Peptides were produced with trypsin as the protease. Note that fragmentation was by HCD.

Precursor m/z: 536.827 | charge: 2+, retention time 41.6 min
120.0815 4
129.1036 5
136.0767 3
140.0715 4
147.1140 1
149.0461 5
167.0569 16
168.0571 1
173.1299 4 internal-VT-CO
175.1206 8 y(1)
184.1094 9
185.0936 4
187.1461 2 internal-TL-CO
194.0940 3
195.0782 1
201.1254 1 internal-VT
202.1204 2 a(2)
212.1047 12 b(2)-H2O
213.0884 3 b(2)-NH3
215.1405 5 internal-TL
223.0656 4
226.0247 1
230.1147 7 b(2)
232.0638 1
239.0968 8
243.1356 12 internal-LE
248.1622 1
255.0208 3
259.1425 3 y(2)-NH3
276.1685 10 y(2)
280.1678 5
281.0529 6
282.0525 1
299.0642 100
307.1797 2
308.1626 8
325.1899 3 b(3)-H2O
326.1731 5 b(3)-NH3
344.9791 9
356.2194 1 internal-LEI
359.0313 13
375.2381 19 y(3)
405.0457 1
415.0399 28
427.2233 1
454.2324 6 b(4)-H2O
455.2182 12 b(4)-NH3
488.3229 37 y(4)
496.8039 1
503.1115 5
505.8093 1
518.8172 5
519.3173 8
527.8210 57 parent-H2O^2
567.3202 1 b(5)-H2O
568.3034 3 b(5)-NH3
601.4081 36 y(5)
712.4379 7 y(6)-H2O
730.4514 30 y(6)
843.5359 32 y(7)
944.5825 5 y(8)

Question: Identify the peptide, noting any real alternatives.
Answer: QTLEIIVTR
Match probability: 0.99

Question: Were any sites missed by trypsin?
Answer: Zero missed sites.

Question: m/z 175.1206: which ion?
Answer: Ion y(1) is the peak at m/z 175.1206: the last residue (R), charge 1+.

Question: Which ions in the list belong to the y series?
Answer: y1, y2, y3, y4, y5, y6, y7 and y8.

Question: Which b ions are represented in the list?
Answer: b2.